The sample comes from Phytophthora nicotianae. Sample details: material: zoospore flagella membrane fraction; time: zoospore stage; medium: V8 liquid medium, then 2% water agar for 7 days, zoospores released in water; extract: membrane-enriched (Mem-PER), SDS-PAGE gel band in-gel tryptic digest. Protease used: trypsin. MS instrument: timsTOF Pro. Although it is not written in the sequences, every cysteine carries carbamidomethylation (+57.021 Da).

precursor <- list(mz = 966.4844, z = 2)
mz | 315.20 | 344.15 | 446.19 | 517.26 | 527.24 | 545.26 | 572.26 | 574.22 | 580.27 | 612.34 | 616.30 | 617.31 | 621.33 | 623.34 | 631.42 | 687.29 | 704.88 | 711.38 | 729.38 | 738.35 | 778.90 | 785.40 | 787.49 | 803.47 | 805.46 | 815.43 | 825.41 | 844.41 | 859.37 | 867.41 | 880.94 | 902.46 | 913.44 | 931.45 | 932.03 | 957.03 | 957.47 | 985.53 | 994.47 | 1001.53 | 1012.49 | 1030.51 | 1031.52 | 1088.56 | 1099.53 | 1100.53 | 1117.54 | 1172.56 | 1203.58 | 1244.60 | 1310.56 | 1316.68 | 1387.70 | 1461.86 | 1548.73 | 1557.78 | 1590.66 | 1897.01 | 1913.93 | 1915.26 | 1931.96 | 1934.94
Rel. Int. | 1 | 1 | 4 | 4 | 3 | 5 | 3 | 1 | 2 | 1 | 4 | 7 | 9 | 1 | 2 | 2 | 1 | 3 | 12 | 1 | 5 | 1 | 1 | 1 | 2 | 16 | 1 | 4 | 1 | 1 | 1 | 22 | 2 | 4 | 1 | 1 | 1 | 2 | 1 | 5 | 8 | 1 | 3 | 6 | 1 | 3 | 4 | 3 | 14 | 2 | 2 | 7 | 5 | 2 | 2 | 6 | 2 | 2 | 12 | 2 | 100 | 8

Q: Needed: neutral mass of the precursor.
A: 1930.954 Da, obtained as 2 × (m/z − 1.00728).

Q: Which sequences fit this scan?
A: ATSADVALDSVSPTGSASPAK
Certainty: 99%

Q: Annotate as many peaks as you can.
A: 315.20 is y3 | 446.19 is b5 | 527.24 is b6-H2O | 545.26 is b6 | 616.30 is b7 | 617.31 is y7 | 711.38 is b8-H2O | 729.38 is b8 | 815.43 is y9 | 844.41 is b9 | 902.46 is y10 | 913.44 is b10-H2O | 931.45 is b10 | 957.47 is prec-H2O^2 | 1001.53 is y11 | 1012.49 is b11-H2O | 1030.51 is b11 | 1088.56 is y12 | 1099.53 is b12-H2O | 1117.54 is b12 | 1203.58 is y13 | 1316.68 is y14 | 1387.70 is y15 | 1931.96 is prec

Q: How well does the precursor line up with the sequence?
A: The calculated value is m/z 966.4815, and the resulting error is +3.0 ppm.

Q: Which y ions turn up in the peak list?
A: y3, y7, y9, y10, y11, y12, y13, y14 and y15.